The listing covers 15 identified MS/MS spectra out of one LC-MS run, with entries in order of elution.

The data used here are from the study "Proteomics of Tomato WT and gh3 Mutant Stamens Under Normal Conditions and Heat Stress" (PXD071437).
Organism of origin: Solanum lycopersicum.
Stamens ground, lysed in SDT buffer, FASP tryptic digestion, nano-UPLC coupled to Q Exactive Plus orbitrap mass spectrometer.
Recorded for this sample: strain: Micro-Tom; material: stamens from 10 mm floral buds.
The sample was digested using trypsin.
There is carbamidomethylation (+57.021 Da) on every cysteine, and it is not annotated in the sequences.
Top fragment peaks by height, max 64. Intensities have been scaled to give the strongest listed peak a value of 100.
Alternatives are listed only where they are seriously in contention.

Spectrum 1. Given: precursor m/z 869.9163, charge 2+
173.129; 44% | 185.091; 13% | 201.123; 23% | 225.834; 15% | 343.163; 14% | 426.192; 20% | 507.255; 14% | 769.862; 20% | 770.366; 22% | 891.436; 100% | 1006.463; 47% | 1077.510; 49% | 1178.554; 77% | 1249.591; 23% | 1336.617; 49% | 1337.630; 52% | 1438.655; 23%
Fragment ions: 891.436 is y7, 1006.463 is y8, 1077.510 is y9, 1178.554 is y10, 1249.591 is y11, 1336.617 is y12, 769.862 is y14^2, 201.123 is b2, 173.129 is a2, 770.366 is y14^2 M+1, 1337.630 is y12 M+1
Proposed peptides:
- SLTTSATADGIEECRK - strong

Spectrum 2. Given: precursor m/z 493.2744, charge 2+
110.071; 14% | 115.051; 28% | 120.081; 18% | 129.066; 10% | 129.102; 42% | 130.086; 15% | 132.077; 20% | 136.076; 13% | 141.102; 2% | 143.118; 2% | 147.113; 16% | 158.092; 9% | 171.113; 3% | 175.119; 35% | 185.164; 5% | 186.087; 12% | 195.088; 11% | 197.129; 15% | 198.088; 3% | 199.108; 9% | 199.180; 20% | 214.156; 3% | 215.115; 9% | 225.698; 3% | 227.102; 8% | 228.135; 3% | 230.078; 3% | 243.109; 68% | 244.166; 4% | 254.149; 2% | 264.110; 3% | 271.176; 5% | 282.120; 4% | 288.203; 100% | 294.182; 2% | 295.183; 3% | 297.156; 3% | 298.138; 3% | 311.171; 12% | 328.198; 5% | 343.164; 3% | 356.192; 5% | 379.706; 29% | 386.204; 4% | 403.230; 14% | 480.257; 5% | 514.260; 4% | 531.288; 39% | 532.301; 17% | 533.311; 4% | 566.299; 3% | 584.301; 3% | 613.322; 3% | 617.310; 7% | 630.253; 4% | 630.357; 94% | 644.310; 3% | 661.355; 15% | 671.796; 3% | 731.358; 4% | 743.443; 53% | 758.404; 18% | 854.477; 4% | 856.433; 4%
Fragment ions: 175.119 is y1, 288.203 is y2, 403.230 is y3, 531.288 is y4, 630.357 is y5, 743.443 is y6, 115.051 is b2, 243.109 is b3, 356.192 is b4, 158.092 is y1-17, 271.176 is y2-17, 386.204 is y3-17, 514.260 is y4-17, 854.477 is y7-17, 215.115 is a3, 328.198 is a4, 186.087 is internal GQ, 228.135 is internal VQ, 343.164 is internal VQD
Proposed peptides:
- GGQIVQDIR - very strong

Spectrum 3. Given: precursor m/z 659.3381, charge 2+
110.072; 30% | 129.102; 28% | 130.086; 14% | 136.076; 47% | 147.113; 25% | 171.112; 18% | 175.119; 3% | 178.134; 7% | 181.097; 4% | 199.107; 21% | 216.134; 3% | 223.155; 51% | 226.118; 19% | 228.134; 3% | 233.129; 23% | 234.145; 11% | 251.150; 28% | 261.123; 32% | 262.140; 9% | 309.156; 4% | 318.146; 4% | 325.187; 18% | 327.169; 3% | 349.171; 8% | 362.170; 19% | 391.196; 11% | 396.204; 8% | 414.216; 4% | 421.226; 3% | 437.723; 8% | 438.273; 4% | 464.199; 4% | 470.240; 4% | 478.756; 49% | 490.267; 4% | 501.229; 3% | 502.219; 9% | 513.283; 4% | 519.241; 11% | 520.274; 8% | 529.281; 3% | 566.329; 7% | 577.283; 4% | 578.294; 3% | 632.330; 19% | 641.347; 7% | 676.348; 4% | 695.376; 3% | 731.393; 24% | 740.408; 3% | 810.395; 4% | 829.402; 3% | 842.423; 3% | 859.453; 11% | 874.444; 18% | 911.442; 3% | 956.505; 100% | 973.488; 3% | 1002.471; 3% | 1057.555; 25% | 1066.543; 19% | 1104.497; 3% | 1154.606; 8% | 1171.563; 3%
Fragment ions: 147.113 is y1, 262.140 is y2, 519.241 is y4, 632.330 is y5, 731.393 is y6, 859.453 is y7, 956.505 is y8, 478.756 is y8^2, 1057.555 is y9, 529.281 is y9^2, 1154.606 is y10, 261.123 is b2, 362.170 is b3, 1171.563 is b10, 129.102 is y1-18, 130.086 is y1-17, 501.229 is y4-18, 502.219 is y4-17, 842.423 is y7-17, 421.226 is y7-18^2, 470.240 is y8-17^2, 520.274 is y9-18^2, 233.129 is a2, 171.112 is internal PT-28, 181.097 is internal PT-18, 199.107 is internal PT, 226.118 is internal PQ, 228.134 is internal QV, 309.156 is internal TPQ-18, 325.187 is internal PQV, 327.169 is internal TPQ, 438.273 is internal PQVI, 566.329 is internal PQVIQ, 695.376 is internal PQVIQE, 136.076 is imm(Y)
Proposed peptides:
- YPTPQVIQEDK - very strong

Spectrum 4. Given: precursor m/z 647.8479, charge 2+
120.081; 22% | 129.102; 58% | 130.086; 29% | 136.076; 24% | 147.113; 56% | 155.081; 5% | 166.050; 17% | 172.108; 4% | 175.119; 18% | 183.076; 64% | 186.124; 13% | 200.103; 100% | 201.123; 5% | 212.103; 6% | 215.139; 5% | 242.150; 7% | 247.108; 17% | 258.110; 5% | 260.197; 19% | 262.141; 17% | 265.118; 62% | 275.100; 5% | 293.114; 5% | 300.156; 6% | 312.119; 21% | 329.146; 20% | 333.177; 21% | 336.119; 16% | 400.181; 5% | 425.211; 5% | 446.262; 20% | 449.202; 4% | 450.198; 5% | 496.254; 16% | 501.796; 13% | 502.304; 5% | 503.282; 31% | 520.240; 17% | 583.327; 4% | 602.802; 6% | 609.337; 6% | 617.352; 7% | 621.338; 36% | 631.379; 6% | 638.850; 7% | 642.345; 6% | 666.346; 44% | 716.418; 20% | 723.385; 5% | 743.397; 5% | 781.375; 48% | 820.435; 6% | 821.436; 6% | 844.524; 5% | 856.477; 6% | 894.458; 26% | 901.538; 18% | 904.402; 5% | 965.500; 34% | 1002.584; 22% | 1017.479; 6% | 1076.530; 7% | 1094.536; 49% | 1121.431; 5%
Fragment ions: 147.113 is y1, 260.197 is y2, 617.352 is y5, 716.418 is y6, 901.538 is y8, 1002.584 is y9, 501.796 is y9^2, 583.327 is y10^2, 293.114 is b2, 129.102 is y1-18, 130.086 is y1-17, 275.100 is b2-18, 904.402 is b8-18, 265.118 is a2, 638.850 is precursor-18^2, 136.076 is imm(Y)
Proposed peptides:
- EYTGKVDELIK - very strong
Another precursor seems to contribute: AQEAIDYGLADK, 2+, precursor 647.32. Ions: 200.103 is b2, 262.141 is y2, 329.146 is b3, 333.177 is y3, 400.181 is b4, 446.262 is y4, 503.282 is y5, 666.346 is y6, 781.375 is y7, 894.458 is y8, 965.500 is y9, 1094.536 is y10

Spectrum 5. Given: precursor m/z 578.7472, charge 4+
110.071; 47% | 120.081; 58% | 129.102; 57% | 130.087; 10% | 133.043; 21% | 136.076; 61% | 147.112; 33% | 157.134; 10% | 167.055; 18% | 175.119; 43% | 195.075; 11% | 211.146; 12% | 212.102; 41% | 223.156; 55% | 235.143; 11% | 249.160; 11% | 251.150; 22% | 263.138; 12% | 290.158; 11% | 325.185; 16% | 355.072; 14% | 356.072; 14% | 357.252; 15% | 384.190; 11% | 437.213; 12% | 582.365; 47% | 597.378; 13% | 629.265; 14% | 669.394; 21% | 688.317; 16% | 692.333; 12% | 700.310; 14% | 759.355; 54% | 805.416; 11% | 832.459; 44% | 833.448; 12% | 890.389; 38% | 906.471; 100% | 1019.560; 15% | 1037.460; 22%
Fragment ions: 175.119 is y1, 437.213 is y3, 688.317 is y5, 759.355 is y6, 890.389 is y7, 1037.460 is y8, 629.265 is b5, 700.310 is b6, 110.071 is imm(H), 120.081 is imm(F), 133.043 is imm(C(cam))
Proposed peptides:
- KECPNAECGAGTFMANHFDR - strong

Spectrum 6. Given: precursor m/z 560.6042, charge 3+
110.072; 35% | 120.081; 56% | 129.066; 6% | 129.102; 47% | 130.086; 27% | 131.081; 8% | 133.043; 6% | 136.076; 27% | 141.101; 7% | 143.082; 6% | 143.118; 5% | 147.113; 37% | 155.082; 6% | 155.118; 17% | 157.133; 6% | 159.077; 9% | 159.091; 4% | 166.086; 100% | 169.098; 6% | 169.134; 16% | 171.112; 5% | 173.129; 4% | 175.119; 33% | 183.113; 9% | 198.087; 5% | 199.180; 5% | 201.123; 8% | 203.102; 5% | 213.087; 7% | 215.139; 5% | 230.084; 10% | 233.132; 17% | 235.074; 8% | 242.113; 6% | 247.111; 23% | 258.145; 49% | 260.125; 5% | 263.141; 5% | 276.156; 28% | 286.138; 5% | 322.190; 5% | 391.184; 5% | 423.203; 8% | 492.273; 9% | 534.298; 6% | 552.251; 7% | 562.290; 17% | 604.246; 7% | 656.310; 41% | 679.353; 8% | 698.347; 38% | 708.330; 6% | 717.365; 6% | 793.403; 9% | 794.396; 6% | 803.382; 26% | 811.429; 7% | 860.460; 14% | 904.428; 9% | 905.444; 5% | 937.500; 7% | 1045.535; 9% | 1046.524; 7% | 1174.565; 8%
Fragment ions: 147.113 is y1, 276.156 is y2, 391.184 is y3, 698.347 is y6, 811.429 is y7, 1045.535 is y9, 1174.565 is y10, 247.111 is b2, 129.102 is y1-18, 130.086 is y1-17, 258.145 is y2-18, 794.396 is y7-17, 183.113 is b2-64, 242.113 is internal SAT-18, 260.125 is internal SAT, 286.138 is internal GLD, 110.072 is imm(H), 120.081 is imm(F)
Proposed peptides:
- VM(+15.99)SATESFIHGLDEK - very strong

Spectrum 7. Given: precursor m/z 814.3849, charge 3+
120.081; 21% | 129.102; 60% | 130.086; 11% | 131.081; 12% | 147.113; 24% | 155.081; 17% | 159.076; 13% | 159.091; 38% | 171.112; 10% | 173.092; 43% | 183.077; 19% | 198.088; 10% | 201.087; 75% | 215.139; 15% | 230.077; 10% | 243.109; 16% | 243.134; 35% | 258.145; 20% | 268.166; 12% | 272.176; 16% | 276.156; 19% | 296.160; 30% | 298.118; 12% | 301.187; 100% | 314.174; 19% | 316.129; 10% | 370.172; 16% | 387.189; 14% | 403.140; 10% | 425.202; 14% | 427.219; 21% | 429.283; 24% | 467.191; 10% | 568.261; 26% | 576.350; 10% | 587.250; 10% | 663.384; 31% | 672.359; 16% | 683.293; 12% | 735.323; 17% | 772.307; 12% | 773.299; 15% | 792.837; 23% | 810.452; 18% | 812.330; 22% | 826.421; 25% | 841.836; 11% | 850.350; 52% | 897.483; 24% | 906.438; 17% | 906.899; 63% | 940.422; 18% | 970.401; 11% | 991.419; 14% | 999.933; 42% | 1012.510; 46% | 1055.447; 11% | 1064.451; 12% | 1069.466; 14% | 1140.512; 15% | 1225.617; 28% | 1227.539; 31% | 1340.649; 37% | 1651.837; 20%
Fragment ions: 147.113 is y1, 301.187 is y3, 429.283 is y4, 576.350 is y5, 663.384 is y6, 810.452 is y7, 897.483 is y8, 1012.510 is y9, 1225.617 is y12, 1340.649 is y13, 1651.837 is y16, 826.421 is y16^2, 906.438 is y17^2, 159.076 is b2, 129.102 is y1-18, 130.086 is y1-17, 198.088 is b3-18, 370.172 is b5-18, 772.307 is b8-18, 970.401 is b10-18, 131.081 is a2, 230.077 is internal DGG, 387.189 is internal TIDG, 403.140 is internal NQC, 427.219 is internal PTID, 120.081 is imm(F)
Proposed peptides:
- GTGTANQCPTIDGGVDSFSFKPGK - very strong
Another precursor seems to contribute: EALEWLDDNQSAEKEDYEEK, 3+, precursor 814.36. Ions: 201.087 is b2, 276.156 is y2, 314.174 is b3, 568.261 is y4, 683.293 is y5, 812.330 is y6, 940.422 is y7, 1069.466 is y8, 1140.512 is y9, 1227.539 is y10

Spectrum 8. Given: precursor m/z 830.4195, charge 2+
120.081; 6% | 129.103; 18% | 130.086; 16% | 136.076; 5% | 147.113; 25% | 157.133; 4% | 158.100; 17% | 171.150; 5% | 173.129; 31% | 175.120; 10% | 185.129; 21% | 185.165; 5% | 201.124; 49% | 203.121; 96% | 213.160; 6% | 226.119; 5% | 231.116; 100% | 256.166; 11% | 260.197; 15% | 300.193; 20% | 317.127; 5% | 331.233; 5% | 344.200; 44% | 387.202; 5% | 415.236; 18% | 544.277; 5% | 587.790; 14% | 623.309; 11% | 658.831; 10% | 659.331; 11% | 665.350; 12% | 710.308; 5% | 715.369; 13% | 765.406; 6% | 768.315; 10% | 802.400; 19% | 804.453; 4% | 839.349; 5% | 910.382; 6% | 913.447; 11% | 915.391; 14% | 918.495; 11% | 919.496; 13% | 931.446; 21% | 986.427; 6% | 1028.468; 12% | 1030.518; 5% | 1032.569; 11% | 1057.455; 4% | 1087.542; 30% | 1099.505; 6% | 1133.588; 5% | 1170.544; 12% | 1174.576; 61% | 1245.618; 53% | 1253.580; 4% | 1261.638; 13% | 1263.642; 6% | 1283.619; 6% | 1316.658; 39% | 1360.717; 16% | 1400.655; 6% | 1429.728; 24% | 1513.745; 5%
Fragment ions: 147.113 is y1, 260.197 is y2, 665.350 is y5, 802.400 is y6, 931.446 is y7, 1030.518 is y8, 1087.542 is y9, 544.277 is y9^2, 1174.576 is y10, 587.790 is y10^2, 1245.618 is y11, 623.309 is y11^2, 1316.658 is y12, 658.831 is y12^2, 1429.728 is y13, 715.369 is y13^2, 231.116 is b2, 344.200 is b3, 415.236 is b4, 1253.580 is b12, 1400.655 is b13, 1513.745 is b14, 129.103 is y1-18, 130.086 is y1-17, 913.447 is y7-18, 203.121 is a2, 157.133 is internal LA-28, 185.129 is internal LA, 185.165 is internal VL-28, 213.160 is internal VL, 256.166 is internal LAA, 120.081 is imm(F), 659.331 is y12^2 M+1
Proposed peptides:
- MVLAASGVEHEEFLK - strong

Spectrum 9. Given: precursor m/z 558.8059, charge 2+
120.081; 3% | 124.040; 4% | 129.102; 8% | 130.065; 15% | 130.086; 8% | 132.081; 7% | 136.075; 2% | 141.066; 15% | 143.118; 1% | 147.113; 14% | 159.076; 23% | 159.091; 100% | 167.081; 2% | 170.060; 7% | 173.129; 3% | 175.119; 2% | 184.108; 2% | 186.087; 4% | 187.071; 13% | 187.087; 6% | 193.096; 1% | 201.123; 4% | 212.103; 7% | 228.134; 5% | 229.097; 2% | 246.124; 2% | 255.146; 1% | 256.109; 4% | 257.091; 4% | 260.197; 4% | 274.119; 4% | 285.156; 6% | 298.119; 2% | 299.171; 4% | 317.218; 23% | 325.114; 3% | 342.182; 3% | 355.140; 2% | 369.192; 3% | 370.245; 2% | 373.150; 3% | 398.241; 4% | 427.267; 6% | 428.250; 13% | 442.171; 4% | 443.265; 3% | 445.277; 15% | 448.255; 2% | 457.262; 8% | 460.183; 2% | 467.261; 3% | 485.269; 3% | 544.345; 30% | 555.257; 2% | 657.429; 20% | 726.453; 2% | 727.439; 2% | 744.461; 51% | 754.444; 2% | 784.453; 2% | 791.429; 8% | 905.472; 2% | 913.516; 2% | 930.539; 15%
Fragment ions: 147.113 is y1, 260.197 is y2, 317.218 is y3, 445.277 is y4, 544.345 is y5, 657.429 is y6, 744.461 is y7, 930.539 is y8, 187.071 is b2, 373.150 is b3, 460.183 is b4, 129.102 is y1-18, 130.086 is y1-17, 427.267 is y4-18, 428.250 is y4-17, 726.453 is y7-18, 727.439 is y7-17, 913.516 is y8-17, 457.262 is y8-17^2, 355.140 is b3-18, 442.171 is b4-18, 555.257 is b5-18, 159.076 is a2, 173.129 is internal SI-28, 186.087 is internal QG, 201.123 is internal SI, 228.134 is internal VQ, 246.124 is internal WS-28, 256.109 is internal WS-18, 274.119 is internal WS, 285.156 is internal VQG, 299.171 is internal QGL, 398.241 is internal IVQG, 159.091 is imm(W)
Proposed peptides:
- GEWSIVQGLK - very strong

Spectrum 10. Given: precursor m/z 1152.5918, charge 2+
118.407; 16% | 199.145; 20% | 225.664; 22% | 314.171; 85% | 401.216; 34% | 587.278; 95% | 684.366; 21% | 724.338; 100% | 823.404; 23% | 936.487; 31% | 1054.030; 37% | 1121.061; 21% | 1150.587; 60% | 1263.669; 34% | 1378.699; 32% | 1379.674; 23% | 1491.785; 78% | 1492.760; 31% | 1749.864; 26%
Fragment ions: 401.216 is y3, 587.278 is y5, 724.338 is y6, 823.404 is y7, 936.487 is y8, 1150.587 is y10, 1263.669 is y11, 1378.699 is y12, 1491.785 is y13, 1749.864 is y15, 199.145 is b2, 314.171 is b3
Proposed peptides:
- VVDLQEELDIDVLVHGEPER - very strong

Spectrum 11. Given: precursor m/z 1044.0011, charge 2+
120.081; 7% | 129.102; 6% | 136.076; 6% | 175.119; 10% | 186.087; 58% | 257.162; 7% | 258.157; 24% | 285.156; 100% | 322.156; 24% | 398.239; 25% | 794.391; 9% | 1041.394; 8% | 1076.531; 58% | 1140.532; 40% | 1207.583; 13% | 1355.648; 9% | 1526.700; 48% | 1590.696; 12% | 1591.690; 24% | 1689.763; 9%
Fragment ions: 175.119 is y1, 322.156 is y2, 1140.532 is y10, 1590.696 is y14, 1689.763 is y15, 186.087 is b2, 285.156 is b3, 398.239 is b4, 258.157 is y2-64, 1076.531 is y10-64, 1207.583 is y11-64, 1526.700 is y14-64, 257.162 is a3, 120.081 is imm(F), 136.076 is imm(Y)
Proposed peptides:
- ANVLVGDFMPSVVYTGDM(+15.99)R - strong

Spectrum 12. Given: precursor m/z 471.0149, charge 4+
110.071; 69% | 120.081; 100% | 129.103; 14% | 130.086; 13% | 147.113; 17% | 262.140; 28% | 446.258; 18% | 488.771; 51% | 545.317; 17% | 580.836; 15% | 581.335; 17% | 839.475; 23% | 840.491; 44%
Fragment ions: 147.113 is y1, 262.140 is y2, 446.258 is y4, 839.475 is b7, 488.771 is b8^2, 545.317 is b9^2, 580.836 is b10^2, 129.103 is y1-18, 130.086 is y1-17, 110.071 is imm(H), 120.081 is imm(F), 581.335 is b10^2 M+1
Proposed peptides:
- FDRPPLLHLAFQALDK - strong

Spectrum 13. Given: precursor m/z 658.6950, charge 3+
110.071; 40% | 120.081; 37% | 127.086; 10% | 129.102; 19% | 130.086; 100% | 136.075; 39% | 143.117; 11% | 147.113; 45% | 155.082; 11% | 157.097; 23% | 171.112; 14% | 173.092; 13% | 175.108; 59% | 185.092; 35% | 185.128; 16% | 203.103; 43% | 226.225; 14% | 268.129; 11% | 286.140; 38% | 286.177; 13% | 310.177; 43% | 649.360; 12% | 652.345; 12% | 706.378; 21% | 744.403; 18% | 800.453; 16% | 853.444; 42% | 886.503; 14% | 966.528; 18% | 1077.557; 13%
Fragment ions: 147.113 is y1, 310.177 is y2, 649.360 is y5, 706.378 is y6, 853.444 is y7, 966.528 is y8, 800.453 is y14^2, 886.503 is y16^2, 203.103 is b2, 129.102 is y1-18, 130.086 is y1-17, 1077.557 is y9-17, 185.092 is b2-18, 286.140 is b3-18, 175.108 is a2, 127.086 is internal GP-28, 155.082 is internal GP, 173.092 is internal TA, 185.128 is internal AL, 286.177 is internal TAL, 110.071 is imm(H), 120.081 is imm(F), 136.075 is imm(Y)
Proposed peptides:
- TTTALAIAHQLFGPELYK - strong

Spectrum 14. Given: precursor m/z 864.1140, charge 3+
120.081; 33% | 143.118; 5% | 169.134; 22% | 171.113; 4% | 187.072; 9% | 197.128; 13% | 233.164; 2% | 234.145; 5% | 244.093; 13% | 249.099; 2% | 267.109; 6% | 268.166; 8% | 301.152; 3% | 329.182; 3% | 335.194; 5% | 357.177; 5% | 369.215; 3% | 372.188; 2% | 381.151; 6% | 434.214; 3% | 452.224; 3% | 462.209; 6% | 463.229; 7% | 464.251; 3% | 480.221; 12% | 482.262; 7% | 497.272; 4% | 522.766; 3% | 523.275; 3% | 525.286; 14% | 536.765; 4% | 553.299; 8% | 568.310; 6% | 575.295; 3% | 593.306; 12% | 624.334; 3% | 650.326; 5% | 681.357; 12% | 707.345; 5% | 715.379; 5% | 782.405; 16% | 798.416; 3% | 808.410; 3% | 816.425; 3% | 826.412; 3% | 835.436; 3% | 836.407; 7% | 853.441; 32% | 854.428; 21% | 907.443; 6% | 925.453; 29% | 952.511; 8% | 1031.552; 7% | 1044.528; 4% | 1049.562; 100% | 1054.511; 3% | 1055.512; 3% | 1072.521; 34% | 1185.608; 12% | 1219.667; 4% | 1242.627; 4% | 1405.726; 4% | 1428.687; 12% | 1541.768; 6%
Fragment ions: 234.145 is y2, 335.194 is y3, 482.262 is y4, 553.299 is y5, 624.334 is y6, 681.357 is y7, 782.405 is y8, 853.441 is y9, 952.511 is y10, 1049.562 is y11, 525.286 is y11^2, 1219.667 is y13, 1405.726 is y15, 267.109 is b2, 381.151 is b3, 480.221 is b4, 593.306 is b5, 650.326 is b6, 707.345 is b7, 925.453 is b9, 463.229 is b9^2, 1072.521 is b10, 536.765 is b10^2, 1185.608 is b11, 1242.627 is b12, 1428.687 is b14, 1541.768 is b15, 464.251 is y4-18, 835.436 is y9-18, 1031.552 is y11-18, 249.099 is b2-18, 462.209 is b4-18, 575.295 is b5-18, 836.407 is b8-18, 907.443 is b9-18, 1054.511 is b10-18, 452.224 is a4, 1044.528 is a10, 143.118 is internal LG-28, 169.134 is internal PV-28, 171.113 is internal LG, 187.072 is internal GE, 197.128 is internal PV, 244.093 is internal GEG, 268.166 is internal GIP, 301.152 is internal ATGA, 329.182 is internal VATG, 357.177 is internal IGEG, 369.215 is internal PVAT, 497.272 is internal PVATGA, 120.081 is imm(F), 1055.512 is b10-18 M+1
Proposed peptides:
- EHNVLGGFAFIGEGIPVATGAAFTSK - very strong

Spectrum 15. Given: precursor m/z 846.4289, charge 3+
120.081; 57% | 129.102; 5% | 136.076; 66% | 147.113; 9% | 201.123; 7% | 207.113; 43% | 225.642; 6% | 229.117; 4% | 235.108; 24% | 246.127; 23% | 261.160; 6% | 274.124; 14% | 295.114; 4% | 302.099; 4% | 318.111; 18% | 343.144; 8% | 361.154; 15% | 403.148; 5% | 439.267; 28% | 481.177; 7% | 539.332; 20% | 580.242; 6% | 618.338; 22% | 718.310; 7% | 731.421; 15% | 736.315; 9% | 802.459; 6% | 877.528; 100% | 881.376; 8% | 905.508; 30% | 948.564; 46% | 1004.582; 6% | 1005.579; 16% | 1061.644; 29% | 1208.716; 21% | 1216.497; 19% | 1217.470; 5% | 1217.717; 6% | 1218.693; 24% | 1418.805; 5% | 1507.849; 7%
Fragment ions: 147.113 is y1, 539.332 is y5, 877.528 is y8, 439.267 is y8^2, 948.564 is y9, 1061.644 is y10, 1208.716 is y11, 235.108 is b2, 736.315 is b7, 129.102 is y1-18, 1418.805 is y13-18, 718.310 is b7-18, 881.376 is b8-18, 207.113 is a2, 201.123 is internal EV-28, 229.117 is internal EV, 261.160 is internal LF, 302.099 is internal GDE, 318.111 is internal MAD, 403.148 is internal TGDE, 481.177 is internal YMAD, 618.338 is internal PQIHAA, 120.081 is imm(F), 136.076 is imm(Y)
Proposed peptides:
- YATGDEVYMADLFLAPQIHAAIK - strong